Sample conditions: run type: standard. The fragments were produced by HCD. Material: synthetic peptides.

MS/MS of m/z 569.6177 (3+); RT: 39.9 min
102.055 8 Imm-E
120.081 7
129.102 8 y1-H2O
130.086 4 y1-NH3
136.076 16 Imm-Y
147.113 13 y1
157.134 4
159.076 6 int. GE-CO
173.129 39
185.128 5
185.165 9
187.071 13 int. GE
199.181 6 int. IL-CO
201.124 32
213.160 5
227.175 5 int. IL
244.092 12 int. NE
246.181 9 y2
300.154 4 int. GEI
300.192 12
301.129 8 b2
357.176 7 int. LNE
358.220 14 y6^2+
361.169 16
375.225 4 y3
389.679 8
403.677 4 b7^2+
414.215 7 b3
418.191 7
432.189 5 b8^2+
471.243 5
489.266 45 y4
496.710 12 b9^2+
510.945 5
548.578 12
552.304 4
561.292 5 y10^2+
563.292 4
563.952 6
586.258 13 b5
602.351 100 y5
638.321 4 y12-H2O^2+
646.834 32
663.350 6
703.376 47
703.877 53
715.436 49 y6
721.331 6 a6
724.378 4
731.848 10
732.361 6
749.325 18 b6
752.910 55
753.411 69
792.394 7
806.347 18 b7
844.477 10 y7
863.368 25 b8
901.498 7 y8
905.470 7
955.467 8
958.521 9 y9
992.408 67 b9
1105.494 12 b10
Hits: {"YHLGDYGGEILNEVK": "99%"}
Formula: C77H115N19O25; Calculated mass: 1705.8312 Da; Precursor mass error: +0.1 ppm; Intensity explained: 53%; Cleavages seen: 12 of 14; Stretches of unproven order: Y1-H2, G4-D5